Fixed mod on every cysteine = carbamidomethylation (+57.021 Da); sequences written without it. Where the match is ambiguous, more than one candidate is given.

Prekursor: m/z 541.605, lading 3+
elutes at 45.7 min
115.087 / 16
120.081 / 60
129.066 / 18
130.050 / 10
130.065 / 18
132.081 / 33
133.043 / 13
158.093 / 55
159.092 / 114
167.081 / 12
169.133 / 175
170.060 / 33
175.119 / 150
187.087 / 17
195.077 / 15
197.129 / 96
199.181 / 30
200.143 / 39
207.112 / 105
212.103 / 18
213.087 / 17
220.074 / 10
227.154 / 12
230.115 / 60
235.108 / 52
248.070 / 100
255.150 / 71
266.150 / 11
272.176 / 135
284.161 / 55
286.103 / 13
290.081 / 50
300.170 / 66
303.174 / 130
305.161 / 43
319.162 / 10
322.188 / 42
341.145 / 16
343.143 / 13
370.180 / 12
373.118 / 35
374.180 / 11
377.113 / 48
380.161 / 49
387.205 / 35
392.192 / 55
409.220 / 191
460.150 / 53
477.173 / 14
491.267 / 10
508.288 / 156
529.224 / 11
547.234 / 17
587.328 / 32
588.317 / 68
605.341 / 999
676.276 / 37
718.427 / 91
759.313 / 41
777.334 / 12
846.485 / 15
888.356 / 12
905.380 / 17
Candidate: WLSCETQLPVSFR
Certainty: 99%
Elemental formula: C73H111N19O21S
Calculated mass: 1621.7923 Da
Explained intensity: 85%
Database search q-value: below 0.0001
Source protein: U5 small nuclear ribonucleoprotein 200 kDa helicase (SNRNP200, O75643)
Residues: 1275-1287
Stretches of unproven order: W1-L2
Annotation: 120.081 is immonium F, 133.043 is immonium C(cam), 158.093 is y1-17, 159.092 is immonium W, 169.133 is internal PV-28, 175.119 is y1, 197.129 is internal PV, 207.112 is internal SF-28, 212.103 is internal TQ-18, 220.074 is internal SC-28, 230.115 is internal TQ, 235.108 is internal SF, 248.070 is internal SC, 266.150 is internal PVS-18, 272.176 is a2, 284.161 is internal PVS, 290.081 is internal CE, 300.170 is b2, 303.174 is y5^2, 305.161 is y2-17, 322.188 is y2, 377.113 is internal SCE, 387.205 is b3, 392.192 is y3-17, 409.220 is y3, 491.267 is y4-17, 508.288 is y4, 529.224 is b4-18, 547.234 is b4, 587.328 is y5-18, 588.317 is y5-17, 605.341 is y5, 676.276 is b5, 718.427 is y6, 759.313 is b6-18, 846.485 is y7, 888.356 is b7-17, 905.380 is b7

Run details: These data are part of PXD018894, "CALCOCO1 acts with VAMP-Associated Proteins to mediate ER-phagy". The sample derives from Homo sapiens. Protease: trypsin. Instrument and fragmentation method: Q Exactive, HCD.